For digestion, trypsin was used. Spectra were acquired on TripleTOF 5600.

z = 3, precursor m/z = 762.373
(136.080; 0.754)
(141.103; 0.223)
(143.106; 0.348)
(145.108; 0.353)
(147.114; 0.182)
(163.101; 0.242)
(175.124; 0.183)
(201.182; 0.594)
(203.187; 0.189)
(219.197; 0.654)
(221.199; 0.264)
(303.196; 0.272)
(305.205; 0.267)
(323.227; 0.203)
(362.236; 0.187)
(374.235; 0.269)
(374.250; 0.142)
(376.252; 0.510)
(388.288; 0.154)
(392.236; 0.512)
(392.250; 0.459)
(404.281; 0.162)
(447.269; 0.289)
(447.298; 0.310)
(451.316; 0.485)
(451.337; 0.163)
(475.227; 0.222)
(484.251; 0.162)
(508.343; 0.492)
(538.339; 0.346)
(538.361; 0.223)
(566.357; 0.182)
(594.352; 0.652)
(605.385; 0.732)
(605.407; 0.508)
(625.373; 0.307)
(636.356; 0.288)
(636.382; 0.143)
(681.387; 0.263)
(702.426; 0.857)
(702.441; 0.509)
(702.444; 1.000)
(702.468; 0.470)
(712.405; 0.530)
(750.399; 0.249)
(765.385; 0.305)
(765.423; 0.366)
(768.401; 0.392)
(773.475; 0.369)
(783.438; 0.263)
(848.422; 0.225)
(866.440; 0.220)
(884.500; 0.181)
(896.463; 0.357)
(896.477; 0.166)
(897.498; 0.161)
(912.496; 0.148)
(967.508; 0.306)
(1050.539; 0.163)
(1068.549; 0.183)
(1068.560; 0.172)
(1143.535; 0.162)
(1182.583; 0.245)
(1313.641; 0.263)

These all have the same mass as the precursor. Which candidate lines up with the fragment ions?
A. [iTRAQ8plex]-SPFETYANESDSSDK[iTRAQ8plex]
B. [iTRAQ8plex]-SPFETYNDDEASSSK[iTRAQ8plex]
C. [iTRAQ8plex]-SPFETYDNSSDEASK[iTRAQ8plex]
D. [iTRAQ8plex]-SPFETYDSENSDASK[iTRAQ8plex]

(B)
The number of matched b and y ions is 5 for A, 11 for B, 6 for C and 6 for D.

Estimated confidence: almost certain
Assigned peaks: 392.236 is y5^2 | 392.250 is b1 | 451.316 is y1 | 538.361 is y2 | 625.373 is y3 | 636.356 is b3 | 712.405 is y4 | 765.423 is b4 | 783.438 is y5 | 866.440 is b5 | 912.496 is y6